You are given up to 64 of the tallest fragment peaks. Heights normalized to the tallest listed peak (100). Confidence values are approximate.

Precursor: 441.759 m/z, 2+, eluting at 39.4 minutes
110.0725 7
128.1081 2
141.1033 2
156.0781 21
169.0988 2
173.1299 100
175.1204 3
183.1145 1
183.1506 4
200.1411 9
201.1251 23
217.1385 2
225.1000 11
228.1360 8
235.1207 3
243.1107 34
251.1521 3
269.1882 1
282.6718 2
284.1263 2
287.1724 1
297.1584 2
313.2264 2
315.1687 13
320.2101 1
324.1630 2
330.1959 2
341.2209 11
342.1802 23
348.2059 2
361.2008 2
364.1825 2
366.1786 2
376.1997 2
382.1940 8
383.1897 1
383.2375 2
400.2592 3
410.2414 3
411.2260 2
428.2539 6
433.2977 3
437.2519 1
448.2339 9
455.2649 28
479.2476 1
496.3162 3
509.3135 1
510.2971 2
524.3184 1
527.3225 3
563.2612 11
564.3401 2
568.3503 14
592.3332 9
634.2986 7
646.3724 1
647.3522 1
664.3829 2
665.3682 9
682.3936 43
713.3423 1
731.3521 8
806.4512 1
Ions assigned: 110.0725 [imm. H], 156.0781 [y1], 173.1299 [a2], 183.1145 [b2-H2O], 201.1251 [b2], 225.1000 [y2-H2O], 228.1360 [y4++], 243.1107 [y2], 287.1724 [a3], 297.1584 [b3-H2O], 315.1687 [b3], 341.2209 [int(LNL)], 342.1802 [y3], 400.2592 [a4], 410.2414 [b4-H2O], 411.2260 [b4-NH3], 428.2539 [b4], 437.2519 [y4-H2O], 455.2649 [y4], 568.3503 [y5], 664.3829 [y6-H2O], 665.3682 [y6-NH3], 682.3936 [y6]
Potential peptides: {"SLNLLVSH": "99%"}
Mods: none
Theoretical neutral mass: 881.4971 Da
Cleavages seen: 6 of 7
Neutral mass: 881.503 Da
Order not fixed by the main ion series: S1-L2
Further peaks fit a co-eluting peptide: MIHPIPADSWR, charge 3, m/z 441.56; its peaks: 175.1204 [y1], 361.2008 [y2], 382.1940 [b3], 448.2339 [y3], 479.2476 [b4], 563.2612 [y4], 592.3332 [b5], 634.2986 [y5], 731.3521 [y6]

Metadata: This sample is of Homo sapiens origin. Frag. method: HCD.